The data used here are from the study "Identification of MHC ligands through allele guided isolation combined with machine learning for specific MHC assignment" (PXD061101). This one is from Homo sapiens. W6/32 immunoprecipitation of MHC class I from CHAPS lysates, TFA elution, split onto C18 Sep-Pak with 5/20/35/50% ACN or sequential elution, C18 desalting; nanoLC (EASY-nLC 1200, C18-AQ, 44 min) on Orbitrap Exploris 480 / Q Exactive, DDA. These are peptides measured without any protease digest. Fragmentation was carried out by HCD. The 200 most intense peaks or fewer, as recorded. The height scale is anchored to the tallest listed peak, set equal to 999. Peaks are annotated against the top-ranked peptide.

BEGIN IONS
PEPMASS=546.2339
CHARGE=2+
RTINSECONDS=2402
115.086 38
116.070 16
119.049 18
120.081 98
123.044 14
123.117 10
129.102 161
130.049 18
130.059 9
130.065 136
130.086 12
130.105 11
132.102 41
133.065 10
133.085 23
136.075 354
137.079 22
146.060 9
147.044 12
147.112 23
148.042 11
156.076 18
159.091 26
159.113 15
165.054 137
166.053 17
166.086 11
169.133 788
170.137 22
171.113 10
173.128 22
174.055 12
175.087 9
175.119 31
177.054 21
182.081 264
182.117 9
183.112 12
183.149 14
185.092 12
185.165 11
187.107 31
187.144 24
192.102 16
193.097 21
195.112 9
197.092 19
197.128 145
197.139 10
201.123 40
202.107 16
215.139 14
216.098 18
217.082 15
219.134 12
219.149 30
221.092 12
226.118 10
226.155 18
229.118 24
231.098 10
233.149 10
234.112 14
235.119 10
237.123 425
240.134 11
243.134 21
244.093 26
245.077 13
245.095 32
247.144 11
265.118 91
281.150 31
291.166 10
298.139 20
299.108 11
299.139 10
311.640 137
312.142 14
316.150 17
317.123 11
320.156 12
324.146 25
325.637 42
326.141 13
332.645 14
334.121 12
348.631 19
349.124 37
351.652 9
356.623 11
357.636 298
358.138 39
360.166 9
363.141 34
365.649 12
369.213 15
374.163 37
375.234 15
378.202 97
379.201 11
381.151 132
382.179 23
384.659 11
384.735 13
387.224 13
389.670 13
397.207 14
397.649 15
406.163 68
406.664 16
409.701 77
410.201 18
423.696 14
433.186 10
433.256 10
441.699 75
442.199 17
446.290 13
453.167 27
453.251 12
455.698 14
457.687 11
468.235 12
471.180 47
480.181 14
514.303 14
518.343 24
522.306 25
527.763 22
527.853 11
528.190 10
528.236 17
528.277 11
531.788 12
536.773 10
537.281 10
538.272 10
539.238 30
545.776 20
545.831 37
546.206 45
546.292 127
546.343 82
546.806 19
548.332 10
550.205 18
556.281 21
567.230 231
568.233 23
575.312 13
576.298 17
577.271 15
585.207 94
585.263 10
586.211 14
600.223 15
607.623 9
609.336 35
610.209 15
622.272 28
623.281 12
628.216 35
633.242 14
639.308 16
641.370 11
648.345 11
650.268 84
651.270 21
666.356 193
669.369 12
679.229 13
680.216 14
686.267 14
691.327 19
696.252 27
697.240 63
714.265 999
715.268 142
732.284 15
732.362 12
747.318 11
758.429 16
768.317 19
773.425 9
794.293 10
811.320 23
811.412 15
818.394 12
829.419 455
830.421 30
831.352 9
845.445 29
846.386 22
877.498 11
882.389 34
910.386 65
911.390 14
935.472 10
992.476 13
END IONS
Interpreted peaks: y1 +Y = 182.081 | y2 +V = 281.150 | y3 +P = 378.202 | b2 +NE = 244.093 | b3 +H = 381.151 | b4 +W = 567.230 | b5 +M[Oxidation] = 714.265 | b5++ = 357.636 | b6 +P = 811.320 | b6++ = 406.163 | b7 +V = 910.386 | b7++ = 455.698 | b3-H2O = 363.141 | b4-NH3 = 550.205 | b5-CH4SO = 650.268 | b5-H2O = 696.252 | b5-NH3 = 697.240 | b5-H2O++ = 348.631 | b5-NH3++ = 349.124 | b6-CH4SO = 747.318 | b6-NH3 = 794.293 | b6-NH3++ = 397.649 | b7-CH4SO = 846.386 | a2 = 216.098 | a4 = 539.238 | a5 = 686.267 | a7 = 882.389 | int(HWM[Oxidation]) = 471.180 | int(HWM[Oxidation]P) = 568.233 | int(EHWM[Oxidation]) = 600.223 | immonium Y = 136.075 | immonium W = 159.091 | immonium Y isotope = 137.079 | b5++ isotope = 358.138 | b6++ isotope = 406.664 | b5-CH4SO isotope = 651.270 | b5 isotope = 715.268 | b7 isotope = 911.390
Assignment: NEHWM[Oxidation]PVY (confident)
Calculated mass: 1090.4542 Da | Precursor mass error: -0.9 ppm | Bond coverage: 6 of 7 | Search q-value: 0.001 | Source protein: Carbohydrate sulfotransferase 14 (CHST14, Q8NCH0) | Protein's organism: Homo sapiens | Residues whose order the peaks leave open: N1-E2